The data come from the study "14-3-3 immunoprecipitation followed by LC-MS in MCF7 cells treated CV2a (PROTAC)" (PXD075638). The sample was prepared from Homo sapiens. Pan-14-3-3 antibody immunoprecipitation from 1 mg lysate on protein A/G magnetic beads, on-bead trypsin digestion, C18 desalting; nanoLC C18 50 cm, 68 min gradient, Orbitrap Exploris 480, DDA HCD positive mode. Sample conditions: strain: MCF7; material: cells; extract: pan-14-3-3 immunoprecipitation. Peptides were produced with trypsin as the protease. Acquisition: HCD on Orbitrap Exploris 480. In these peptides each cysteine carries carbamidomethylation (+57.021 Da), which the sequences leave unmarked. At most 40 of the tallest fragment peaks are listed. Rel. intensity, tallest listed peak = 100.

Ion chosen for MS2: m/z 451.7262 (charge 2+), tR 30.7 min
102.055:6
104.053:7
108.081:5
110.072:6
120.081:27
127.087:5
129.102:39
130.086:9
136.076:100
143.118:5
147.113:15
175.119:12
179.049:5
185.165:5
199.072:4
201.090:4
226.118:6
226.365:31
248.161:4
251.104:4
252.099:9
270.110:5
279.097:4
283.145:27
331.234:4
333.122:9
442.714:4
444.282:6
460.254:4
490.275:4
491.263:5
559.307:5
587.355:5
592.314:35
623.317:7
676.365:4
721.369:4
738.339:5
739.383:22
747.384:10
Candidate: YFTCALK
Estimated confidence: firm, 99%
Alternatives: n/a
PTMs: only the fixed ones
Formula: C42H63N9O11S
Mass error: +1.2 ppm
Bonds covered: 5 of 6
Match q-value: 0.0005
Protein: Ubiquitin carboxyl-terminal hydrolase CYLD (CYLD, Q9NQC7)
Location: 523-529
Taxon: Homo sapiens
Measured neutral mass: 901.438 Da
Order taken from the database: A5-L6
Peaks accounted for: 120.081: immonium F, 129.102: y1-H2O, 130.086: y1-NH3, 136.076: immonium Y, 147.113: y1, 283.145: a2, 331.234: y3, 333.122: int TCA, 491.263: y4, 592.314: y5, 721.369: y6-H2O, 739.383: y6